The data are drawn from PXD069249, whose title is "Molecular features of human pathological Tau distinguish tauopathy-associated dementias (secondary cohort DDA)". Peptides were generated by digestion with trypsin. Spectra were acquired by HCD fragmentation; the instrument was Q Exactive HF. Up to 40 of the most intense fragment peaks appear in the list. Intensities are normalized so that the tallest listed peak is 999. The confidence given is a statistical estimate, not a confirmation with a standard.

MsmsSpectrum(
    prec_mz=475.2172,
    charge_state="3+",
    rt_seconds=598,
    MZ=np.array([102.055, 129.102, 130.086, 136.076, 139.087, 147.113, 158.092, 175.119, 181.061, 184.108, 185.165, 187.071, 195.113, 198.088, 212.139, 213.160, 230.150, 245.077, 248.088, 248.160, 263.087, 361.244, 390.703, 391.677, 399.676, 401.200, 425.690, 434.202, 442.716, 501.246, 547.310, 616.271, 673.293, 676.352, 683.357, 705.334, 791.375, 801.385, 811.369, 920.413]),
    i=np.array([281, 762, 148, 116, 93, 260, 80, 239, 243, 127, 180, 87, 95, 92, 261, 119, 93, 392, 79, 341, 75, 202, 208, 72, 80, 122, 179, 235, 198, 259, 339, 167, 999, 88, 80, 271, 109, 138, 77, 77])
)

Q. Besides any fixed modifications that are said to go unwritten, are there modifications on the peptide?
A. Yes, the peptide is modified: oxidation on M2.

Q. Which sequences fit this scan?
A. NM(ox)NKEDEGEITK (secure, 99%)

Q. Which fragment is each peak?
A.
102.055 imm E
129.102 y1-H2O
130.086 y1-NH3
147.113 y1
198.088 b2-CH4SO
230.150 y2-H2O
248.160 y2
361.244 y3
401.200 internal GEIT
547.310 y5
676.352 y6
791.375 y7
920.413 y8
Probable co-eluting peptide: M(ox)KGDYYR, 2+, precursor 474.72. Ions: y1 175.119, y3 501.246, y4 616.271, y5 673.293, y6 801.385